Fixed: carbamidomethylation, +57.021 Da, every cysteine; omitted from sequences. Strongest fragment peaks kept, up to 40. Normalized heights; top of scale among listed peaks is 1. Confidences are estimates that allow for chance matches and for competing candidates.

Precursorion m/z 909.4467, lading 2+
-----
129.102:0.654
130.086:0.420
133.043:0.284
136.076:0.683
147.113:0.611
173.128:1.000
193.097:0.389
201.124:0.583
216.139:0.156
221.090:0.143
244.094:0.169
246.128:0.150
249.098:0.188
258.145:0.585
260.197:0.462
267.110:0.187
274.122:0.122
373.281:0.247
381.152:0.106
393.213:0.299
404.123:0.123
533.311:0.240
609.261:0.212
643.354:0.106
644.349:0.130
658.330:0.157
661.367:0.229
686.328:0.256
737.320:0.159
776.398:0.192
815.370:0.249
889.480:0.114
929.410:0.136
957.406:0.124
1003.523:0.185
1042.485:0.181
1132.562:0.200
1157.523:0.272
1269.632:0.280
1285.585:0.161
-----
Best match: SLGYQHENLDQCLLK [0.99]
Mods: only the fixed ones | Precursor error: +0.6 ppm | Share of listed intensity explained: 91% | Protein match: Amidohydrolase/metallopeptidase (PMI0287, B4EUM2) | Location: 172-186 | Precursor neutral mass: 1816.879 Da | Residues whose order the peaks leave open: S1-L2, Y4-Q5
Peak assignments: y1-H2O at 129.102 | y1-NH3 at 130.086 | imm(C(cam)) at 133.043 | imm(Y) at 136.076 | y1 at 147.113 | a2 at 173.128 | internal GY-CO at 193.097 | b2 at 201.124 | internal GY at 221.090 | internal EN at 244.094 | internal CL-CO at 246.128 | internal HE-H2O at 249.098 | b3 at 258.145 | y2 at 260.197 | internal HE at 267.110 | internal CL at 274.122 | y3 at 373.281 | internal HEN at 381.152 | internal DQC at 404.123 | y4 at 533.311 | y5-NH3 at 644.349 | a6 at 658.330 | y5 at 661.367 | b6 at 686.328 | y6 at 776.398 | b7 at 815.370 | y7 at 889.480 | b8 at 929.410 | y8 at 1003.523 | b9 at 1042.485 | y9 at 1132.562 | b10 at 1157.523 | y10 at 1269.632 | b11 at 1285.585

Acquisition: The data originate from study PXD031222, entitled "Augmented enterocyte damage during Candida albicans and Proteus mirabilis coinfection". Species listed for the study: Candida albicans and Proteus mirabilis HI4320. Conditions of this sample: strain: HI4320; medium: KBM cell culture medium; treatment: none (unconditioned medium); time: 5 h. Cleavage enzyme: trypsin. The data come from Q Exactive HF.